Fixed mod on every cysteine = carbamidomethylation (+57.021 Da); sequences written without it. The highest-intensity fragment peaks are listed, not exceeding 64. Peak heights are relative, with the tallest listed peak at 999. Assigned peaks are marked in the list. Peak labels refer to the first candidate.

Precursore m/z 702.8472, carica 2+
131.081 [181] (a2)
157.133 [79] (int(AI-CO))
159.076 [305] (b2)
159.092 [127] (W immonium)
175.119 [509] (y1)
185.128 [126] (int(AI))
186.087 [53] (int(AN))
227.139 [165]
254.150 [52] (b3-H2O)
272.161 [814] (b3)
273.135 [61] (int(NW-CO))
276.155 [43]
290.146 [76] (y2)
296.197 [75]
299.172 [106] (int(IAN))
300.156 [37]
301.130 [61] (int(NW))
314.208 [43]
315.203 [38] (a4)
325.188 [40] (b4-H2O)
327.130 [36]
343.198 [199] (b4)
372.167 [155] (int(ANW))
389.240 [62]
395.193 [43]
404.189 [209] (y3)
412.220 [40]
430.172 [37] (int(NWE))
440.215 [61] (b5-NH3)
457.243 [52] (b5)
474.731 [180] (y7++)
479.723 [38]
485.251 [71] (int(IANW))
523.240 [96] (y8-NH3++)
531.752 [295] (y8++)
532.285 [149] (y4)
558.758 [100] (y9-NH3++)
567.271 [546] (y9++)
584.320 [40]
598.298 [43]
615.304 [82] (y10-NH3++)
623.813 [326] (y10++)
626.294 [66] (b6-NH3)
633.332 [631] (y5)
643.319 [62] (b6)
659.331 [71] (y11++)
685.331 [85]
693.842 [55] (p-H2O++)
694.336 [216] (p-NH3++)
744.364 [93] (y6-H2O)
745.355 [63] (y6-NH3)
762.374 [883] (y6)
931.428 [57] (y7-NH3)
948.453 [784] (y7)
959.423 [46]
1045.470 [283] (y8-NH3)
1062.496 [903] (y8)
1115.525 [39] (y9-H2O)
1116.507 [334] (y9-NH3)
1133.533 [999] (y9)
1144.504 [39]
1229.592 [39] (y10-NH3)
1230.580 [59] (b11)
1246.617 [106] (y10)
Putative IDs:
1) SAIANWETKNDR 99%
Modifications: none; Calculated mass: 1403.6793 Da; Mass error: +0.4 ppm; Intensity explained: 93%; Backbone bonds with an ion: 11 of 11; Protein: Large ribosomal subunit protein uL22 (rplV, A0A0H5B632); Position in protein: 70-81; Measured neutral mass: 1403.680 Da

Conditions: The material is from Prevotella intermedia ATCC 25611 = DSM 20706. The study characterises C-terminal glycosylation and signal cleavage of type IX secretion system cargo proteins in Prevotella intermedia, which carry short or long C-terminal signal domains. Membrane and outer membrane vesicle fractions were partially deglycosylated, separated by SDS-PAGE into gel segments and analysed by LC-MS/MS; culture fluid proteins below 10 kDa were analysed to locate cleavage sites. Sample details: strain: ATCC 25611; medium: brain-heart infusion and tryptic soy broth with hemin, vitamin K and cysteine; time: 24 h growth. The proteins were cleaved with trypsin. The measurements were made on Orbitrap Fusion Lumos.